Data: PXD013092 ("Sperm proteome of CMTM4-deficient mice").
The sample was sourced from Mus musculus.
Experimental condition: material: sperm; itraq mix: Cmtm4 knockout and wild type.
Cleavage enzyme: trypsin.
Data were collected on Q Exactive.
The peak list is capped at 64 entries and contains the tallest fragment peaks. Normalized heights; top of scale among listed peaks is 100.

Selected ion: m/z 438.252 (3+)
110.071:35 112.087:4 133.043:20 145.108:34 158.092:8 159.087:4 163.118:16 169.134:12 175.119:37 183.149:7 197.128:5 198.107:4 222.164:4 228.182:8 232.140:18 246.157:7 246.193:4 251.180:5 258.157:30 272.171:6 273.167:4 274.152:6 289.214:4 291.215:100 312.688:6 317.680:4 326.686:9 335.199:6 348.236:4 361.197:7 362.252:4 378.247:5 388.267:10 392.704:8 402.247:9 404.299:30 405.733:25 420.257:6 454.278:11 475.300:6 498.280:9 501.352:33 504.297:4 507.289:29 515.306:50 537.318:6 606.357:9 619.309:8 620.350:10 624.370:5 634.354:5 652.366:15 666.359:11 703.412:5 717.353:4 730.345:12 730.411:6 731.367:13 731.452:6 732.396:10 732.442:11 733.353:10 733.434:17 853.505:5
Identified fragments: 291.215 [y1], 404.299 [y2], 501.352 [y3], 251.180 [y3++], 515.306 [b3], 258.157 [b3++], 652.366 [b4], 326.686 [b4++], 498.280 [b3-NH3], 634.354 [b4-H2O], 317.680 [b4-H2O++], 624.370 [a4], 110.071 [imm(H)], 112.087 [imm(R-NH3)], 133.043 [imm(C(cam))], 145.108 [whole tag]
Top candidate: (itraq4)-RVDHC(cam)PIK(itraq4) - 99%
Modified residues: an iTRAQ 4-plex tag on the N-terminus, carbamidomethylation on C5 and an iTRAQ 4-plex tag on K8 | Molecular formula: C51[13C]6H97N17[15N]2O14S | Theoretical neutral mass: 1311.7325 Da | From protein: Peptidyl-prolyl cis-trans isomerase FKBP2 (Fkbp2, P45878) | Residues whose order the peaks leave open: R1-D3